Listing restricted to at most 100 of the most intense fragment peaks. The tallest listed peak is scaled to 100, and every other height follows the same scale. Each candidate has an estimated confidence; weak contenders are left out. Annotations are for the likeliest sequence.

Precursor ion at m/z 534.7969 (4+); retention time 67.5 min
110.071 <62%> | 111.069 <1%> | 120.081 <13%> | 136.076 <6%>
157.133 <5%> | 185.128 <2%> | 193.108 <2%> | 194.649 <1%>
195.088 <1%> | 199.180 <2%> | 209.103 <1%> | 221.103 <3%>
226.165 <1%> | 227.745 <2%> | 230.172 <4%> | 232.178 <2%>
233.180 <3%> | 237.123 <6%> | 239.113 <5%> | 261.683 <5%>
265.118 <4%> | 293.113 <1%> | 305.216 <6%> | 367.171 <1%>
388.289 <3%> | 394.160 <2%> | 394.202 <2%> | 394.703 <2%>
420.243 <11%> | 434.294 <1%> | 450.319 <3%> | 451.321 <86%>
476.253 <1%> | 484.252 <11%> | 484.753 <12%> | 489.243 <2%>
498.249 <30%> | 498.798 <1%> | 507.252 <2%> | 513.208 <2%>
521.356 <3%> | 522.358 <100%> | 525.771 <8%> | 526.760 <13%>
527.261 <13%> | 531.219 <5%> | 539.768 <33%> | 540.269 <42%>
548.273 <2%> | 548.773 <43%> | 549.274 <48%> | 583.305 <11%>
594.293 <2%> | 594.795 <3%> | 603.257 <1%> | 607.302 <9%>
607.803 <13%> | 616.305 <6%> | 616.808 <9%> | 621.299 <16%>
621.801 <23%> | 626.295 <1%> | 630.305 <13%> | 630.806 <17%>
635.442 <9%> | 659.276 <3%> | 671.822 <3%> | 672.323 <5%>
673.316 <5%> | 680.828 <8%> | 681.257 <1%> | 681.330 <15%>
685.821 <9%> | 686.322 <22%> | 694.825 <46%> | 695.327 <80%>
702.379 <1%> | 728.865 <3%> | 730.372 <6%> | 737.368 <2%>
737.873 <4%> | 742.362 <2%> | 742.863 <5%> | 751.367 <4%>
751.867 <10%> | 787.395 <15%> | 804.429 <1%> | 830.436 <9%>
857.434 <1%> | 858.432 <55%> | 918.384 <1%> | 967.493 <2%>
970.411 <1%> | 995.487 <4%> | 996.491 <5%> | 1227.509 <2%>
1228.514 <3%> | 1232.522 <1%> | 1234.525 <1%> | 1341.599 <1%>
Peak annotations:
110.07 imm(H)
120.08 imm(F)
136.08 imm(Y)
157.13 int(LA-CO)
185.13 int(LA)
209.10 int(AH)
221.10 int(HT-H2O)
226.17 y1 2+
237.12 int(TY-CO)
239.11 int(HT)
261.68 y2 2+
265.12 int(TY)
293.11 int(YE)
305.22 cleaved tag
367.17 int(GAHT)
394.16 int(TYE)
420.24 b1
434.29 y1-NH3
451.32 y1
489.24 b6-H2O 2+
498.25 b6 2+
522.36 y2
531.22 int(HTYE)
539.77 b7-H2O 2+
540.27 b7-H2O 2+ 13C
548.77 b7 2+
549.27 b7 2+ 13C
583.31 b2
621.30 b8-H2O 2+
621.80 b8-H2O 2+ 13C
630.31 b8 2+
630.81 b8 2+ 13C
635.44 y3
685.82 b9-H2O 2+
694.83 b9 2+
702.38 a3
730.37 b3
742.36 b10-H2O 2+
751.37 b10 2+
787.40 b4
830.44 a5
858.43 b5
967.49 a6
995.49 b6
996.49 b6 13C
Suggested sequence: [TMTpro]-DYFGAHTYELLAK[TMTpro]
Estimated confidence: 0.99
Modifications: a TMTpro tag on the N-terminus and a TMTpro tag on K13 | Mass error: +1.7 ppm | Cleavages seen: 12 of 12 | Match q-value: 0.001 | Source protein: 6-phosphogluconate dehydrogenase, decarboxylating (PGD, P52209) | Species: Homo sapiens | Neutral mass: 2135.158 Da | Residues the ladder does not order: none

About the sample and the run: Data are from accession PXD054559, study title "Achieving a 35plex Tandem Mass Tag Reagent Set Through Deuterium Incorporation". Biological source: Homo sapiens. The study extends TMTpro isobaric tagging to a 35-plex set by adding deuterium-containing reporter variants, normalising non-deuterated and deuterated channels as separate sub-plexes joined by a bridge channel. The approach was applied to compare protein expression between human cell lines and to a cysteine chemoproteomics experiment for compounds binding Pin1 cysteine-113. Conditions of this sample: material: cells. enzyme=trypsin. Fragmentation used: HCD.